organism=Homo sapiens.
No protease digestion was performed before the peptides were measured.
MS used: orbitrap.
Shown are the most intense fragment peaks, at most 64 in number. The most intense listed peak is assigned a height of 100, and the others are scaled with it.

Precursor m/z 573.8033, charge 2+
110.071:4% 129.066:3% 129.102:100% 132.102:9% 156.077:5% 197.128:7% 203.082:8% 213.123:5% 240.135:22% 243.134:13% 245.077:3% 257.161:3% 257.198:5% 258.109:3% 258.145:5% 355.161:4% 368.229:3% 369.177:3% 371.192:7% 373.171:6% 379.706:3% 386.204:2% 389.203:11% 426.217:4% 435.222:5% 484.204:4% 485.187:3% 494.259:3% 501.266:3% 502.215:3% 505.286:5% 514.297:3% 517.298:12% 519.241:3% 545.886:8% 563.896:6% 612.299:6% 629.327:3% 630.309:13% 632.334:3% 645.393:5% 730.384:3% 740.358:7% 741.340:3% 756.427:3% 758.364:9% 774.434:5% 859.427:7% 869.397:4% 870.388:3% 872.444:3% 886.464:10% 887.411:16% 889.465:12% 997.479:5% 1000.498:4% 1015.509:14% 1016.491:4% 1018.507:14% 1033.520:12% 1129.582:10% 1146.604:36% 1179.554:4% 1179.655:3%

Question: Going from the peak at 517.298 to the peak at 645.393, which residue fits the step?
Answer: Peak-to-peak difference 128.095; matches lysine (K), residue mass 128.095.

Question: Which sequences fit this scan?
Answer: KEDEKKQEL (prob. 99%)

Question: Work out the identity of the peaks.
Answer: 132.102: y1 | 389.203: y3 | 517.298: y4 | 645.393: y5 | 774.434: y6 | 889.465: y7 | 1018.507: y8 | 258.145: b2 | 373.171: b3 | 502.215: b4 | 630.309: b5 | 379.706: b6++ | 886.464: b7 | 1015.509: b8 | 243.134: y2-H2O | 371.192: y3-H2O | 756.427: y6-H2O | 872.444: y7-NH3 | 1000.498: y8-H2O | 240.135: b2-H2O | 355.161: b3-H2O | 484.204: b4-H2O | 485.187: b4-NH3 | 612.299: b5-H2O | 435.222: b7-NH3++ | 1146.604: precursor | 386.204: internal KQE | 501.266: internal DEKK | 514.297: internal EKKQ

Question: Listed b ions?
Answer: b2, b3, b4, b5, b6, b7 and b8.

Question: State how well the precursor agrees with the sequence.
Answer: Referenced to the computed m/z of 573.8037, the error is -0.7 ppm.